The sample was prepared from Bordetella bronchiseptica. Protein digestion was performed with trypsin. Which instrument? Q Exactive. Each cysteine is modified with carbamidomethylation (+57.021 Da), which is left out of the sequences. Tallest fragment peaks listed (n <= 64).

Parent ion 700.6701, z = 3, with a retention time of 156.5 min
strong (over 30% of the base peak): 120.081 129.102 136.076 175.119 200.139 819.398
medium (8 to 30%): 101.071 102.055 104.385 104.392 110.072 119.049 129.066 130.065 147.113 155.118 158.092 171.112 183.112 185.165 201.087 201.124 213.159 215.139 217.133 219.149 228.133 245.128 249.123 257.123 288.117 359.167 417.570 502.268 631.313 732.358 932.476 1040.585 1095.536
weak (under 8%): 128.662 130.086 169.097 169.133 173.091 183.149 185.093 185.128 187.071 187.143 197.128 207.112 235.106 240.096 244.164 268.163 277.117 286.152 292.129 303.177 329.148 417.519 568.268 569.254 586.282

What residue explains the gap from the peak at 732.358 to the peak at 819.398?
A difference of 87.040 is observed; it matches serine (S), residue mass 87.032.

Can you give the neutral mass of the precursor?
2098.988 Da, where the mass equals 3 times (m/z − 1.00728).

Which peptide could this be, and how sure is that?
{"NLSEAAYQQYLSTEQAQR": 0.99}

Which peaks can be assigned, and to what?
175.119 = y1 | 303.177 = y2 | 502.268 = y4 | 631.313 = y5 | 732.358 = y6 | 819.398 = y7 | 932.476 = y8 | 1095.536 = y9 | 228.133 = b2 | 586.282 = b6 | 158.092 = y1-NH3 | 286.152 = y2-NH3 | 568.268 = b6-H2O | 569.254 = b6-NH3 | 200.139 = a2 | 288.117 = internal-SEA | 101.071 = imm Q | 102.055 = imm E | 136.076 = imm Y